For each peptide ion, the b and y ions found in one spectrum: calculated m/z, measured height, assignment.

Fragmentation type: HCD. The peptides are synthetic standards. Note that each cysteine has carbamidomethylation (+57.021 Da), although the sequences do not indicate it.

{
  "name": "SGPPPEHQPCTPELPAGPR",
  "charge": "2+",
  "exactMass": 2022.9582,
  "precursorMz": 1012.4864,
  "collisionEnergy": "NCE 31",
  "peaks": [[1194.594, 999, "y(11)"], [940.460, 820, "y(17)²⁺"], [830.379, 723, "b(8)"], [891.933, 303, "y(16)²⁺"], [702.321, 293, "b(7)"], [497.283, 250, "y(5)"], [610.367, 212, "y(6)"], [1322.652, 187, "y(12)"], [836.462, 164, "y(8)"], [242.114, 117, "b(3)"], [339.166, 104, "b(4)"], [730.359, 88, "y(13)²⁺"], [937.510, 27, "y(9)"], [329.193, 21, "y(3)"], [272.172, 21, "y(2)"]]
}

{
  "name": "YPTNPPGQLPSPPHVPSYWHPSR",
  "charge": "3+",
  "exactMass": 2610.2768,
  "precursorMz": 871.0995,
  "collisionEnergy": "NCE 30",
  "peaks": [[1029.490, 999, "y(8)"], [1068.542, 716, "y(19)²⁺"], [730.365, 346, "y(12)²⁺"], [476.214, 219, "b(4)"], [1020.016, 213, "y(18)²⁺"], [742.370, 180, "b(14)²⁺"], [359.204, 141, "y(3)"], [822.408, 130, "y(14)²⁺"], [261.123, 116, "b(2)"], [1128.558, 115, "y(9)"], [1362.670, 108, "y(11)"], [1643.808, 97, "y(14)"], [968.484, 88, "b(9)"], [515.249, 86, "y(8)²⁺"], [1152.568, 77, "b(11)"], [855.400, 74, "b(8)"], [362.171, 71, "b(3)"], [971.490, 65, "y(17)²⁺"], [496.263, 64, "y(4)"], [175.119, 64, "y(1)"], [1459.723, 63, "y(12)"], [1176.088, 57, "y(21)²⁺"], [682.342, 55, "y(5)"], [791.904, 53, "b(15)²⁺"], [1125.564, 53, "y(20)²⁺"], [878.950, 49, "y(15)²⁺"], [1265.617, 46, "y(10)"], [573.267, 39, "b(5)"], [633.312, 39, "y(10)²⁺"], [932.437, 36, "y(7)"], [564.783, 35, "y(9)²⁺"], [681.839, 34, "y(11)²⁺"], [845.405, 23, "y(6)"], [727.341, 20, "b(7)"], [1546.755, 17, "y(13)"], [262.151, 9, "y(2)"]]
}

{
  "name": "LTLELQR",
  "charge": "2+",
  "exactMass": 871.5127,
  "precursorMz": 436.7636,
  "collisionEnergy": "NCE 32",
  "peaks": [[658.388, 999, "y(5)"], [545.304, 570, "y(4)"], [759.436, 454, "y(6)"], [416.262, 407, "y(3)"], [215.139, 356, "b(2)"], [175.119, 163, "y(1)"], [303.178, 79, "y(2)"], [329.698, 23, "y(5)²⁺"], [457.266, 12, "b(4)"], [328.223, 5, "b(3)"], [380.222, 4, "y(6)²⁺"]]
}

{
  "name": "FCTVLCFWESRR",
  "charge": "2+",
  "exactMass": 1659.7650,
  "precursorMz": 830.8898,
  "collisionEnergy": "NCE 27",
  "peaks": [[175.119, 999, "y(1)"], [308.106, 613, "b(2)"], [418.252, 572, "y(3)"], [409.154, 537, "b(3)"], [1486.661, 415, "b(11)"], [677.340, 341, "y(10)²⁺"], [508.222, 275, "b(4)"], [757.356, 271, "y(11)²⁺"], [577.282, 200, "y(8)²⁺"], [733.374, 192, "y(5)"], [1153.557, 184, "y(8)"], [1040.473, 183, "y(7)"], [1252.625, 160, "y(9)"], [1243.527, 160, "b(9)"], [621.307, 120, "b(5)"]]
}

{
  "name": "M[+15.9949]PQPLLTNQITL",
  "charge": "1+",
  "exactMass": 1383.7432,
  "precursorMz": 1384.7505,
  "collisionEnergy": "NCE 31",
  "peaks": [[373.154, 999, "b(3)"], [583.291, 598, "b(5)"], [1012.604, 565, "y(9)"], [696.375, 535, "b(6)"], [245.095, 340, "b(2)"], [1039.524, 259, "b(9)"], [797.423, 213, "b(7)"], [911.466, 195, "b(8)"], [470.207, 150, "b(4)"], [1152.608, 139, "b(10)"]]
}

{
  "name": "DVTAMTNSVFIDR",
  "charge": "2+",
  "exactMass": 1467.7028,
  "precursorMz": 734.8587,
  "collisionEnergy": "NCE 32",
  "peaks": [[951.489, 999, "y(8)"], [1082.530, 858, "y(9)"], [850.442, 429, "y(7)"], [1153.567, 408, "y(10)"], [215.103, 396, "b(2)"], [1254.615, 326, "y(11)"], [175.119, 304, "y(1)"], [550.298, 291, "y(4)"], [316.150, 256, "b(3)"], [736.399, 240, "y(6)"], [387.187, 174, "b(4)"], [649.367, 141, "y(5)"], [290.146, 111, "y(2)"], [403.230, 101, "y(3)"], [518.228, 44, "b(5)"], [619.276, 26, "b(6)"], [541.769, 20, "y(9)²⁺"], [820.351, 18, "b(8)"], [476.248, 13, "y(8)²⁺"]]
}

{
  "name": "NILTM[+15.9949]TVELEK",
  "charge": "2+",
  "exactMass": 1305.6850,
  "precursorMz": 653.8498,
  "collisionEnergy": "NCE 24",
  "peaks": [[1079.565, 999, "y(9)"], [966.481, 633, "y(8)"], [228.134, 622, "b(2)"], [540.286, 284, "y(9)²⁺"], [865.434, 216, "y(7)"], [341.218, 214, "b(3)"], [718.398, 114, "y(6)"], [147.113, 99, "y(1)"], [518.282, 72, "y(4)"], [389.239, 53, "y(3)"], [483.744, 48, "y(8)²⁺"], [617.350, 40, "y(5)"], [596.828, 37, "y(10)²⁺"], [442.266, 33, "b(4)"], [276.155, 29, "y(2)"], [589.301, 23, "b(5)"], [918.460, 18, "b(8)"], [789.417, 17, "b(7)"], [433.220, 15, "y(7)²⁺"]]
}

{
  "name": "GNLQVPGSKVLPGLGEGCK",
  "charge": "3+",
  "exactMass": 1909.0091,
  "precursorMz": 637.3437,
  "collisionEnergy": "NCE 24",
  "peaks": [[699.874, 999, "y(14)²⁺"], [817.387, 370, "y(8)"], [409.197, 260, "y(8)²⁺"], [749.408, 251, "y(15)²⁺"], [813.438, 140, "y(16)²⁺"], [172.072, 117, "b(2)"], [512.283, 114, "b(5)"], [285.156, 100, "b(3)"], [609.336, 73, "b(6)"], [413.214, 64, "b(4)"], [547.322, 58, "b(11)²⁺"], [869.980, 57, "y(17)²⁺"], [1093.636, 42, "b(11)"], [550.229, 39, "y(5)"], [980.552, 32, "b(10)"], [720.334, 31, "y(7)"], [490.780, 31, "b(10)²⁺"], [930.471, 30, "y(9)"], [465.739, 22, "y(9)²⁺"], [651.348, 18, "y(13)²⁺"], [364.165, 16, "y(3)"], [663.313, 15, "y(6)"], [881.484, 13, "b(9)"], [147.113, 12, "y(1)"], [1029.540, 12, "y(10)"], [680.901, 8, "b(14)²⁺"], [579.321, 8, "y(11)²⁺"], [1398.741, 7, "y(14)"], [493.208, 7, "y(4)"]]
}

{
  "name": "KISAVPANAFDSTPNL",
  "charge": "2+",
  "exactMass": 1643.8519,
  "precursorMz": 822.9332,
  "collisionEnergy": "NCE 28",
  "peaks": [[343.198, 999, "y(3)"], [499.324, 422, "b(5)"], [1302.669, 157, "b(13)"], [1146.543, 98, "y(11)"], [246.145, 77, "y(2)"], [444.245, 47, "y(4)"], [852.494, 38, "b(9)"], [1114.589, 35, "b(11)"], [400.255, 28, "b(4)"], [999.562, 26, "b(10)"], [781.457, 25, "b(8)"], [1201.621, 20, "b(12)"], [667.414, 19, "b(7)"], [793.373, 16, "y(7)"], [242.186, 15, "b(2)"], [596.377, 14, "b(6)"], [329.218, 14, "b(3)"], [426.751, 14, "b(9)²⁺"], [557.798, 6, "b(11)²⁺"], [601.314, 5, "b(12)²⁺"], [646.304, 5, "y(6)"], [864.410, 5, "y(8)"], [651.838, 4, "b(13)²⁺"], [700.364, 4, "b(14)²⁺"], [531.277, 4, "y(5)"], [978.453, 3, "y(9)"], [391.232, 3, "b(8)²⁺"], [132.102, 2, "y(1)"], [1245.611, 2, "y(12)"]]
}

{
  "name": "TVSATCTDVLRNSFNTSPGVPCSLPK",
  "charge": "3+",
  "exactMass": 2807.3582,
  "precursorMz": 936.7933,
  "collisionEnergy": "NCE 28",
  "peaks": [[937.483, 999, "y(17)²⁺"], [954.508, 562, "y(9)"], [701.365, 454, "y(6)"], [201.123, 351, "b(2)"], [244.166, 235, "y(2)"], [477.758, 182, "y(9)²⁺"], [1041.540, 121, "y(10)"], [288.155, 105, "b(3)"], [1304.628, 96, "y(24)²⁺"], [1095.055, 66, "y(20)²⁺"], [857.455, 66, "y(8)"], [1142.587, 63, "y(11)"], [1256.630, 56, "y(12)"], [880.941, 54, "y(16)²⁺"], [1225.594, 53, "y(22)²⁺"], [1175.070, 53, "y(21)²⁺"], [1044.531, 43, "y(19)²⁺"], [359.193, 37, "b(4)"], [987.017, 37, "y(18)²⁺"], [460.240, 34, "b(5)"], [521.273, 30, "y(10)²⁺"], [147.113, 30, "y(1)"], [1405.674, 27, "b(13)"], [1261.112, 26, "y(23)²⁺"], [357.250, 25, "y(3)"], [884.420, 24, "b(16)²⁺"], [1552.742, 24, "b(14)"], [833.896, 23, "b(15)²⁺"], [604.312, 19, "y(5)"], [351.186, 15, "y(6)²⁺"]]
}

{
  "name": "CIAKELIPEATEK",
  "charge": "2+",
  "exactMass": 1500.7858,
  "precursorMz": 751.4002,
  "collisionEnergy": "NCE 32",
  "peaks": [[674.336, 999, "y(6)"], [274.122, 396, "b(2)"], [1029.546, 338, "y(9)"], [828.465, 262, "b(7)"], [147.113, 261, "y(1)"], [787.420, 250, "y(7)"], [1228.678, 228, "y(11)"], [900.504, 200, "y(8)"], [602.297, 199, "b(5)"], [715.381, 168, "b(6)"], [1157.641, 167, "y(10)"], [345.159, 164, "b(3)"], [448.240, 151, "y(4)"], [276.155, 134, "y(2)"], [377.203, 132, "y(3)"], [473.254, 85, "b(4)"]]
}